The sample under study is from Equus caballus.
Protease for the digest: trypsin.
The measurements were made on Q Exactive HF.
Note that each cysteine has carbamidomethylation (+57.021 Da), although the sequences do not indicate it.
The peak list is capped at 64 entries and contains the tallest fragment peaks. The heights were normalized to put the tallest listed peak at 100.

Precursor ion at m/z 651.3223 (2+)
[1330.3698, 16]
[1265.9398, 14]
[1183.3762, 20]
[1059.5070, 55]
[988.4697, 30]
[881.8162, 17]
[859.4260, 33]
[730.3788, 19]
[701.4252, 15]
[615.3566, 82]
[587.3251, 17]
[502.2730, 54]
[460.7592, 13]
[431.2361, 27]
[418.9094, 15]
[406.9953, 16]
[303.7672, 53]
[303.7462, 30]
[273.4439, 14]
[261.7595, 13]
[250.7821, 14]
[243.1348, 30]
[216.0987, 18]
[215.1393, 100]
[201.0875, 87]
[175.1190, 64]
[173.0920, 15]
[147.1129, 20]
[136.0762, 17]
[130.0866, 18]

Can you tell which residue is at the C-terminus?
Residue: arginine (R).

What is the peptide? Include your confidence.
{"ELAEEDLAQQR": "99%"}

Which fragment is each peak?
{"int. AE-CO": 173.09, "y1": 175.12, "int. AE": 201.09, "a2": 215.14, "b2": 243.13, "y3": 431.24, "y4": 502.27, "y5": 615.36, "y6": 730.38, "y7": 859.43, "y8": 988.47, "y9": 1059.51}